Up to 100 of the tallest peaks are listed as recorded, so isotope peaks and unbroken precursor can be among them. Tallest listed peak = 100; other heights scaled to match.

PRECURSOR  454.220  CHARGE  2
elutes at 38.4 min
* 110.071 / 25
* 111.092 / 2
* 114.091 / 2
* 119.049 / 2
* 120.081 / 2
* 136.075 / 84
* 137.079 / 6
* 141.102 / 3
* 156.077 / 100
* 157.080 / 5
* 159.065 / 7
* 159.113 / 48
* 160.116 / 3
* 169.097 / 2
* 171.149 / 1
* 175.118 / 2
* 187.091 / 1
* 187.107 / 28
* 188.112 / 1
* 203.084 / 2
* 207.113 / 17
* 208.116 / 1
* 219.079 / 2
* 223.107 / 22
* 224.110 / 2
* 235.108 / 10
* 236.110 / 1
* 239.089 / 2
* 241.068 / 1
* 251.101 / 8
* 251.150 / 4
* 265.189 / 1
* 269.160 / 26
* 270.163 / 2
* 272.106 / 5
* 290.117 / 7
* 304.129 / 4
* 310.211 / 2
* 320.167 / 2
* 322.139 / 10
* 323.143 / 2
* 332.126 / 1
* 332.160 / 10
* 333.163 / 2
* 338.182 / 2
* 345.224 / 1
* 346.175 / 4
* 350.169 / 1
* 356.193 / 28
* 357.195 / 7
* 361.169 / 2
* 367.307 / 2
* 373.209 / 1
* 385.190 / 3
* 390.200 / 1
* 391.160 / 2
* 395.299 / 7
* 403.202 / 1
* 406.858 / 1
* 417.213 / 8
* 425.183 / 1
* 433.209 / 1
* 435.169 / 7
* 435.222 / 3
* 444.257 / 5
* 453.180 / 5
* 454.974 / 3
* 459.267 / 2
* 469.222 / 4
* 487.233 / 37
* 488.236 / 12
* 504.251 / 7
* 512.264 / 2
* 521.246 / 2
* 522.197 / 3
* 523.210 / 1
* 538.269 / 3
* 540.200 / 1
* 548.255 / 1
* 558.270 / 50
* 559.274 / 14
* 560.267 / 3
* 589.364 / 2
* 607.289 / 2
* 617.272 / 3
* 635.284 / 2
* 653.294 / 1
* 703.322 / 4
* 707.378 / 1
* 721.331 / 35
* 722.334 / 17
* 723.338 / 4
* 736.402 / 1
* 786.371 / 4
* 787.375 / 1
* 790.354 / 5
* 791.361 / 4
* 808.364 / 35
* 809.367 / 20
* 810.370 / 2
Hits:
- VSYAMSLH, probability 99%
Modifications: none
Theoretical neutral mass: 906.4269 Da
Matched intensity: 85%
Bonds covered: 7 of 7
Observed mass: 906.425 Da
Residues the ladder does not order: none
Identified fragments:
- 110.07: imm(H)
- 136.08: imm(Y)
- 137.08: imm(Y) isotope
- 156.08: y1
- 157.08: y1 isotope
- 159.11: a2
- 160.12: a2 isotope
- 169.10: b2-H2O
- 187.11: b2
- 188.11: b2 isotope
- 203.08: int. AM
- 207.11: int. YA-CO
- 208.12: int. YA-CO isotope
- 219.08: int. MS
- 223.11: int. SY-CO
- 224.11: int. SY-CO isotope
- 235.11: int. YA
- 236.11: int. YA isotope
- 251.10: int. SY
- 251.15: y2-H2O
- 269.16: y2
- 270.16: y2 isotope
- 272.11: int. AMS-H2O
- 290.12: int. AMS
- 304.13: int. SYA-H2O
- 322.14: int. SYA
- 323.14: int. SYA isotope
- 332.16: b3-H2O
- 333.16: b3-H2O isotope
- 338.18: y3-H2O
- 350.17: b3
- 356.19: y3
- 357.20: y3 isotope
- 361.17: y6 2+
- 403.20: int. AMSL
- 453.18: int. SYAM
- 469.22: y4-H2O
- 487.23: y4
- 488.24: y4 isotope
- 558.27: y5
- 559.27: y5 isotope
- 703.32: y6-H2O
- 721.33: y6
- 722.33: y6 isotope
- 723.34: y6 2nd isotope
- 790.35: y7-H2O
- 791.36: y7-H2O isotope
- 808.36: y7
- 809.37: y7 isotope
- 810.37: y7 2nd isotope

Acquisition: The sample was taken from Homo sapiens. Which fragmentation method? HCD.